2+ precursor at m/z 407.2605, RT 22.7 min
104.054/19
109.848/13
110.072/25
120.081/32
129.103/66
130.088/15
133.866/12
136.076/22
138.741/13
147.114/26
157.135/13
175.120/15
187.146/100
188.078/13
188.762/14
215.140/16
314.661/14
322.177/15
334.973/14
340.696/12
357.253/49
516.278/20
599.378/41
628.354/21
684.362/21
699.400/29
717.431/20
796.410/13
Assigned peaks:
* 147.114 = y1 +K
* 357.253 = y3 +PI
* 599.378 = y5 +EL
* 215.140 = b2 +TI
* 129.103 = y1-H2O
* 130.088 = y1-NH3
* 187.146 = a2
Interpretation: TIELPIK
P(correct): 0.80
Also possible: another sequence or form, 0.20
Observed mass: 812.506 Da

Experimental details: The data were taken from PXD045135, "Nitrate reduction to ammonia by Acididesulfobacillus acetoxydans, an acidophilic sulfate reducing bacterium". This one is from Acididesulfobacillus acetoxydans. Experimental condition: strain: DSM 29876; material: cells; medium: anoxic basal medium with glycerol and yeast extract; time: mid-exponential phase; treatment: nitrate as electron acceptor (20 mM nitrate). Enzyme used for proteolysis: trypsin. Instrument used: Orbitrap Exploris 480. Fragmentation used: HCD.